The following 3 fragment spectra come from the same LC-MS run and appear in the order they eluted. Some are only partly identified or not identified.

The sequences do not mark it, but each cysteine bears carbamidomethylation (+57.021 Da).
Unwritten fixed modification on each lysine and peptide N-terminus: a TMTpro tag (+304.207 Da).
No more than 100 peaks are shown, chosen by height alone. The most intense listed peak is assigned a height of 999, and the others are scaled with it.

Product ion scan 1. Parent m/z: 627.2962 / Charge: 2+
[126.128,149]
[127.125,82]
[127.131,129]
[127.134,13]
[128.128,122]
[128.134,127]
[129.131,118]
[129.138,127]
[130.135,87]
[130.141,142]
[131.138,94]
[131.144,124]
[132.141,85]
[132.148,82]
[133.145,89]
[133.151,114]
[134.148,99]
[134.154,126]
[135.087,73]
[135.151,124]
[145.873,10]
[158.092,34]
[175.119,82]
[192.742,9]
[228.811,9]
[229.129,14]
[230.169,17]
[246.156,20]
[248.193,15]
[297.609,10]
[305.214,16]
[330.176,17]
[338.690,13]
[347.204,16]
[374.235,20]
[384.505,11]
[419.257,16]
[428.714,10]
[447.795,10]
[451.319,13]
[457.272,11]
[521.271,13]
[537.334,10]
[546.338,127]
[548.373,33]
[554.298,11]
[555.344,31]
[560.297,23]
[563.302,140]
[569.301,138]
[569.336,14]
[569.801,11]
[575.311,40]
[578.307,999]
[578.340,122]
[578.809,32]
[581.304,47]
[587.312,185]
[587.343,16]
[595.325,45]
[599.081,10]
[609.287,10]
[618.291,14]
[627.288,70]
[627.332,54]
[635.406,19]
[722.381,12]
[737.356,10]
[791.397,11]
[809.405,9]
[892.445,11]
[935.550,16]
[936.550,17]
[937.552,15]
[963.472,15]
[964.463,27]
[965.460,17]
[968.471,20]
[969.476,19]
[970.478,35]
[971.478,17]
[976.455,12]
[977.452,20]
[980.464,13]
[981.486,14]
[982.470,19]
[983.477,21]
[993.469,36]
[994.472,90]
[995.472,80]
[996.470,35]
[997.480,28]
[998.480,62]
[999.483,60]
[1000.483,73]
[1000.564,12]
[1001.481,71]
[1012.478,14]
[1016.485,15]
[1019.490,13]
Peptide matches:
- NSS[+79.9663]FSTAR	0.70
- NS[+79.9663]SFSTAR	0.30
Same sequence; the site is what is uncertain.
Ions assigned for the leading candidate:
578.307  precursor-H3PO4^2+
126.128  reporter
130.141  reporter
127.131  reporter
129.138  reporter
128.134  reporter
134.154  reporter
131.144  reporter
135.151  reporter
128.128  reporter
129.131  reporter
133.151  reporter
134.148  reporter
131.138  reporter
133.145  reporter
130.135  reporter
132.141  reporter
175.119  y1
132.148  reporter
127.125  reporter
581.304  y5
575.311  b3-H3PO4
158.092  y1-NH3
578.809  precursor-H3PO4^2+ isotope
246.156  y2
330.176  y3-NH3
419.257  b1
305.214  whole tag
347.204  y3
981.486  b7-H3PO4
229.129  y2-NH3
618.291  precursor-H2O^2+
127.134  reporter
722.381  b4-H3PO4
737.356  y7-H3PO4
809.405  b5-H3PO4

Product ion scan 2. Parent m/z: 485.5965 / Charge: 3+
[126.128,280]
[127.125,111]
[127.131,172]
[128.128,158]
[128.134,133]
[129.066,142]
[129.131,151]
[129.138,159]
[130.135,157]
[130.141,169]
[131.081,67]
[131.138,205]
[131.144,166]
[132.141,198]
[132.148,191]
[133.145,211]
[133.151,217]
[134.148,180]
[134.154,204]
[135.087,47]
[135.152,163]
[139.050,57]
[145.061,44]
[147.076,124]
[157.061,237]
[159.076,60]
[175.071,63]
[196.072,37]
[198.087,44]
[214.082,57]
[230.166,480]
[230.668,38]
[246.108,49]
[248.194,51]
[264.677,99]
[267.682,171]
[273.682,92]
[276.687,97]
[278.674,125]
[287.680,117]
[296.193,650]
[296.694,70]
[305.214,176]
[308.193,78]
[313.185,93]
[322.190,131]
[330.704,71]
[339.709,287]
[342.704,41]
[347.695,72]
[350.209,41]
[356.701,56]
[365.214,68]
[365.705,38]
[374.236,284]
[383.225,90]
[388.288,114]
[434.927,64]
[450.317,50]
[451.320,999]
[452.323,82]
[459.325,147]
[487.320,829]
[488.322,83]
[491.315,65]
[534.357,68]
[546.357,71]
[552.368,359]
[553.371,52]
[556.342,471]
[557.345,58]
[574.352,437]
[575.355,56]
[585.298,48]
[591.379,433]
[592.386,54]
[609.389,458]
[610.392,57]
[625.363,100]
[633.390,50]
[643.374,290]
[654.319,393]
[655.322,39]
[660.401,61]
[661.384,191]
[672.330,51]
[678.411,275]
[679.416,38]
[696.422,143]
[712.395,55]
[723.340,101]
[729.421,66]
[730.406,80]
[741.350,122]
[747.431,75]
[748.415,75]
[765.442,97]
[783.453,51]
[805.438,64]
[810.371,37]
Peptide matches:
- S[+79.9663]LSSSGTK	0.99
Backbone bonds with an ion: 6 of 7 | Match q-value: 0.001 | Residues whose order the peaks leave open: S1-L2
Ions assigned:
451.320  y1
487.320  b2-H3PO4
296.193  y3-H2O^2+
609.389  y3
574.352  b3-H3PO4
591.379  y3-H2O
654.319  b3-H2O
552.368  y2
339.709  y4-H2O^2+
126.128  reporter
678.411  y4-H2O
157.061  int(SS-H2O)
133.151  reporter
133.145  reporter
131.138  reporter
134.154  reporter
132.141  reporter
132.148  reporter
661.384  b4-H3PO4
134.148  reporter
305.214  whole tag
127.131  reporter
267.682  y2-H2O^2+
130.141  reporter
131.144  reporter
135.152  reporter
129.138  reporter
128.128  reporter
130.135  reporter
129.131  reporter
696.422  y4
128.134  reporter
147.076  int(SS-CO)
741.350  b4-H2O
127.125  reporter
276.687  y2^2+
765.442  y5-H2O
383.225  y5-H2O^2+
488.322  b2-H3PO4 isotope
452.323  y1 isotope
748.415  b5-H3PO4
296.694  y3-H2O^2+ isotope
534.357  y2-H2O
131.081  int(GT-CO)
805.438  b6-H3PO4
175.071  int(SS)
159.076  int(GT)
610.392  y3 isotope
575.355  b3-H3PO4 isotope
592.386  y3-H2O isotope
553.371  y2 isotope
672.330  b3
783.453  y5
246.108  int(SGT)
585.298  b2
145.061  int(SG)
655.322  b3-H2O isotope
679.416  y4-H2O isotope

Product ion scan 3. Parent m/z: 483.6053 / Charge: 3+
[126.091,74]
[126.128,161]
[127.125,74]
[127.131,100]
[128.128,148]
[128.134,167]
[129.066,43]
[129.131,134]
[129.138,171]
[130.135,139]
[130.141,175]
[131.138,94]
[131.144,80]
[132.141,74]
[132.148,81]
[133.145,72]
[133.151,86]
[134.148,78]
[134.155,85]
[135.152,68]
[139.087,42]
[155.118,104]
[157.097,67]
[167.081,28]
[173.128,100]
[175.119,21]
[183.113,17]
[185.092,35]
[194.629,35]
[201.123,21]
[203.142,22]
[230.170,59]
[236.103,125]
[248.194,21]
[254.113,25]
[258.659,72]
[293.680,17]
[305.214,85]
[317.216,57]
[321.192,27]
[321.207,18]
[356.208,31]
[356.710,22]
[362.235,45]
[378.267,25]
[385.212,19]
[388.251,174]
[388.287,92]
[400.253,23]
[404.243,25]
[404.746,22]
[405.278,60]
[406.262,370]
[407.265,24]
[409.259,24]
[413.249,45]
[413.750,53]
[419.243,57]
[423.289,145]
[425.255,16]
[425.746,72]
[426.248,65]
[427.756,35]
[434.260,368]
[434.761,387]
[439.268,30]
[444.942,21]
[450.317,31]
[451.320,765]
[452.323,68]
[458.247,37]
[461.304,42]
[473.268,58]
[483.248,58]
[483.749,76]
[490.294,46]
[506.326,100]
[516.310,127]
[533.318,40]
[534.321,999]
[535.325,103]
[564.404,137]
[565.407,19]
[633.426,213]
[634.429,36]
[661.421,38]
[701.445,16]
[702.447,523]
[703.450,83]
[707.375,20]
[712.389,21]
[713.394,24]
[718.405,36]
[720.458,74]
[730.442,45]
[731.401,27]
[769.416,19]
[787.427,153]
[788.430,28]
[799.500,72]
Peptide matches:
- TQPSS[+79.9663]LK	0.99
Backbone bonds with an ion: 5 of 6 | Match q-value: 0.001 | Residues whose order the peaks leave open: P3-S4
Ions assigned:
534.321  b2
451.320  y1
406.262  b1
633.426  y3-H3PO4
130.141  reporter
129.138  reporter
128.134  reporter
126.128  reporter
787.427  b5-H3PO4
128.128  reporter
130.135  reporter
564.404  y2
129.131  reporter
516.310  b2-H2O
535.325  b2 isotope
127.131  reporter
506.326  a2
131.138  reporter
133.151  reporter
305.214  whole tag
134.155  reporter
132.148  reporter
131.144  reporter
134.148  reporter
132.141  reporter
127.125  reporter
720.458  y4-H3PO4
133.145  reporter
452.323  y1 isotope
135.152  reporter
157.097  int(PS-CO)
317.216  y3-H3PO4^2+
458.247  y5^2+
634.429  y3-H3PO4 isotope
718.405  b4
185.092  int(PS)
788.430  b5-H3PO4 isotope
167.081  int(PS-H2O)
731.401  y3
378.267  a1
407.265  b1 isotope
713.394  y3-H2O
409.259  y5-H3PO4^2+
565.407  y2 isotope

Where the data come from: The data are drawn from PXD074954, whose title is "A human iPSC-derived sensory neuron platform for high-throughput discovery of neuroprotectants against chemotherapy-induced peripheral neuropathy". The sample originates from Homo sapiens. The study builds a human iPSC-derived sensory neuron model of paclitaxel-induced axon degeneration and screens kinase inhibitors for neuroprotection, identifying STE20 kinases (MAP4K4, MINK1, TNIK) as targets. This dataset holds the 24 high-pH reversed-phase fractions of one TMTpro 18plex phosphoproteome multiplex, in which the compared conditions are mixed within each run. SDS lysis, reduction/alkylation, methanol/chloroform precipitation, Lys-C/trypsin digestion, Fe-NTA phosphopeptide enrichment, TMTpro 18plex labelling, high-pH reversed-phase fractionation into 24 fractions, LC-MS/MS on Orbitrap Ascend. Sample details: run type: fraction series; extract: Fe-NTA phosphopeptide enrichment; fraction: 12. The protease here was trypsin. Setup: Orbitrap Ascend, HCD.